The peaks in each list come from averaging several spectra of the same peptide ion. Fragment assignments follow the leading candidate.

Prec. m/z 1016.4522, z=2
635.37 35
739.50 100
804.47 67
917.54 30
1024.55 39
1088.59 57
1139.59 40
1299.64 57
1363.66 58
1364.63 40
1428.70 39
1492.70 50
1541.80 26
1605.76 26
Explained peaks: y5 (635.37) | y8 +NPA (917.54) | y10 +GN (1088.59) | y12 +C[+57.0215]N[+0.9840] (1363.66) | y13 +E (1492.70) | y14 +L (1605.76) | y12 M+1 (1364.63)
ID: AINGALEC[+57.0215]N[+0.9840]GNNPAQM[+15.9949]NAR (prob. 85%); or anything else (prob. 15%)
PTMs: carbamidomethylation on C8, deamidation on N9 and oxidation on M16 | Backbone bonds with an ion: 6 of 18 | Taxon: Zea mays

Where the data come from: In terms of species, the sample is from Zea mays. Fragmentation: HCD. The fragment scans are low resolution (about ±0.5 m/z).